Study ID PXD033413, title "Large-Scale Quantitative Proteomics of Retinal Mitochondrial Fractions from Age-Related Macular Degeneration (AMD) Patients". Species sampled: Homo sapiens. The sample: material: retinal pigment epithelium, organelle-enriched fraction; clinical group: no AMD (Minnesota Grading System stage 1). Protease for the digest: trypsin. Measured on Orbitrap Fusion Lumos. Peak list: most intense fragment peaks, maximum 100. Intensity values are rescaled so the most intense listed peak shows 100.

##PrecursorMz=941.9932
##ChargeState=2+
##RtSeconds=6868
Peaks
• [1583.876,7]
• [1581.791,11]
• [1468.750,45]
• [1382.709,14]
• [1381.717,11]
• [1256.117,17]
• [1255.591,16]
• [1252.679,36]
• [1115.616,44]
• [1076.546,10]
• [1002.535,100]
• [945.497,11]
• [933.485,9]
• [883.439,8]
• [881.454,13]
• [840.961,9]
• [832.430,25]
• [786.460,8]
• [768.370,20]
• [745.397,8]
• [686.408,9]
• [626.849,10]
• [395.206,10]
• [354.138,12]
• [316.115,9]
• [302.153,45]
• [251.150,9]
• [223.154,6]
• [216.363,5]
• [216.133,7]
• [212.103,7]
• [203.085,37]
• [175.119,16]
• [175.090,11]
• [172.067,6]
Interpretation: MAVISEHLGLSWAELAR 0.99
Modified residues: none
Chemical formula: C84H135N23O24S
Calculated monoisotopic mass: 1881.9771 Da
Bonds covered: 10 of 16
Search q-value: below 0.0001
Measured neutral mass: 1881.972 Da
Order taken from the database: M1-A2, G9-L10, W12-A16
Marked peaks:
175.090  a2
175.119  y1
203.085  b2
223.154  int(HL-CO)
251.150  int(HL)
302.153  b3
354.138  int(SEH)
745.397  y6
768.370  b7
832.430  y7
840.961  y15++
881.454  b8
933.485  prec-NH3++
1002.535  y9
1115.616  y10
1252.679  y11
1381.717  y12
1468.750  y13